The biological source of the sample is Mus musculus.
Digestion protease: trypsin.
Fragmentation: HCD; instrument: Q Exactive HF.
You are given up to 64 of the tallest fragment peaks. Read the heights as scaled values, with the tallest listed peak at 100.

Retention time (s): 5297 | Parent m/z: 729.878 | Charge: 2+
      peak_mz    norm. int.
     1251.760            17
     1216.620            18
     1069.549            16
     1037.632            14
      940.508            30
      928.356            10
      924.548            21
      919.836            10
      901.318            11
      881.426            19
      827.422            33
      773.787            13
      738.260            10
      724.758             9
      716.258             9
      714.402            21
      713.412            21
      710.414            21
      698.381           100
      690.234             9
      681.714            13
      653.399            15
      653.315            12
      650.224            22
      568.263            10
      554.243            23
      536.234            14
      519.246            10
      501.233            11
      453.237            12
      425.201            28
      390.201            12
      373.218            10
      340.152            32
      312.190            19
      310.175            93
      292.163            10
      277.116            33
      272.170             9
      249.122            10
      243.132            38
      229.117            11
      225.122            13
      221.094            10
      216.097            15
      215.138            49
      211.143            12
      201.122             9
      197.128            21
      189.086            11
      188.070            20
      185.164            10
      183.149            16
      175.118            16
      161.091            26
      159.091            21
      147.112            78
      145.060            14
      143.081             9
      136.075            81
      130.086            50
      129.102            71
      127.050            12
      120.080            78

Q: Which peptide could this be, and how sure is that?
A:
- ELFELEPEVTPR, probability 0.99

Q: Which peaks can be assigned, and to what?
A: immonium F (120.080); y(1) (175.118); a(2) (215.138); b(2)-H2O (225.122); b(2) (243.132); y(2) (272.170); y(3) (373.218); b(3) (390.201); b(4)-H2O (501.233); b(4) (519.246); y(6) (698.381); y(7) (827.422); y(8) (940.508); y(9) (1069.549); y(10) (1216.620)

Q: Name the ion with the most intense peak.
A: m/z 698.381, ion y(6), the last 6 residues (PEVTPR), charge 1+.

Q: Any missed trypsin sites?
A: Count: 0.

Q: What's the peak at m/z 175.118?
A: The peak at m/z 175.118 is assigned to y(1), which represents the last residue (R), charge 1+.